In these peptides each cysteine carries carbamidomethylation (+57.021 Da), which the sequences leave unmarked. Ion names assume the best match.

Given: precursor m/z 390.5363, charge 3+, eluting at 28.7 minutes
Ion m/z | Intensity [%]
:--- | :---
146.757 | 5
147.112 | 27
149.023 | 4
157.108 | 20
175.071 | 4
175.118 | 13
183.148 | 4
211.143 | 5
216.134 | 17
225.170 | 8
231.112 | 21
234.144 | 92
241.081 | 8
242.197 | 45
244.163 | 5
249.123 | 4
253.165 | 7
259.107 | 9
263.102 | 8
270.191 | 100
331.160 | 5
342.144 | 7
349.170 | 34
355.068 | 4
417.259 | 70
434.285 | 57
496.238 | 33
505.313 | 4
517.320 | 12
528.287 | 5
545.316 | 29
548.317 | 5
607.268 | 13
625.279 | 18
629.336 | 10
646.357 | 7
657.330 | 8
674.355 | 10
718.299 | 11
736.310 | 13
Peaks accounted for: y1 +K at 147.112 | y2 +S at 234.144 | y3 +D at 349.170 | y4 +F at 496.238 | y5 +E at 625.279 | b2 +RL at 270.191 | b3 +F at 417.259 | b4 +Q at 545.316 | b5 +E at 674.355 | y2-H2O at 216.134 | y3-H2O at 331.160 | y5-H2O at 607.268 | y6-NH3 at 736.310 | b2-NH3 at 253.165 | b4-NH3 at 528.287 | b5-NH3 at 657.330 | a2 at 242.197 | a4 at 517.320 | internal FD at 263.102
Best candidate: RLFQEFDSK (0.99)
Molecular formula: C53H80N14O16
Precursor mass error: -0.5 ppm
Observed mass: 1168.587 Da

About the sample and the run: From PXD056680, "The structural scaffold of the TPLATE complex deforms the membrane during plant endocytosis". The material is from Arabidopsis thaliana. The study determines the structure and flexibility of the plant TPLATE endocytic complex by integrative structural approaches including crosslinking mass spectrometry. Purified TPLATE complex crosslinked with DSSO in solution, reduced, alkylated, Trypsin/LysC digested; nanoLC on 50 cm μPAC C18 column, Orbitrap Fusion Lumos data-dependent acquisition with stepped HCD. The digesting enzyme was trypsin.